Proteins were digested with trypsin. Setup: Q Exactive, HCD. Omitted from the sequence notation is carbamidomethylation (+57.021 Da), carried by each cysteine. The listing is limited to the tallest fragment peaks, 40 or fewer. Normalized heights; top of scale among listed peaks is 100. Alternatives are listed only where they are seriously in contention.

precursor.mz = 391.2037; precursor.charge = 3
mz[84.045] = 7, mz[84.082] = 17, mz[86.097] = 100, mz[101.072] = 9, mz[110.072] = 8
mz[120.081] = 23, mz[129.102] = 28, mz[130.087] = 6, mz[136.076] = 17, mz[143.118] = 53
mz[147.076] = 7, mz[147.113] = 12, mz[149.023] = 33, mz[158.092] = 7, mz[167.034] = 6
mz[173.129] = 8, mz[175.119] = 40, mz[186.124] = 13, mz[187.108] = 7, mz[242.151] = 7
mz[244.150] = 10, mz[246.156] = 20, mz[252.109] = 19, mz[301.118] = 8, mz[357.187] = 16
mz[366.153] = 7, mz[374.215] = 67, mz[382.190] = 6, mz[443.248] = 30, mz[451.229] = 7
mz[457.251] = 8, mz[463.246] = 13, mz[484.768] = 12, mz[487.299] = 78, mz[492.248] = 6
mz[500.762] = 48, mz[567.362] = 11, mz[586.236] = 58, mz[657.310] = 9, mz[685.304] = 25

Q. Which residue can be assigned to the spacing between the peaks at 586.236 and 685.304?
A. The residue mass of valine (V) is 99.068, which matches the gap of 99.068.

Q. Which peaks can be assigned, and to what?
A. 175.119 is y1, 246.156 is y2, 374.215 is y3, 487.299 is y4, 244.150 is y4²⁺, 252.109 is b2, 366.153 is b4, 586.236 is b6, 685.304 is b7, 158.092 is y1-NH3, 357.187 is y3-NH3, 657.310 is a7, 242.151 is int IQ, 84.045 is immonium Q-NH3, 86.097 is immonium L/I, 101.072 is immonium Q, 110.072 is immonium H, 136.076 is immonium Y

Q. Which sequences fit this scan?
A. NHGGYGVIQAR
Posterior probability: 99%

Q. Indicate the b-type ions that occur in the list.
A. b2, b4, b6 and b7.

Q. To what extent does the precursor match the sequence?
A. Since the calculated m/z is 391.2037, the error works out to -0.1 ppm.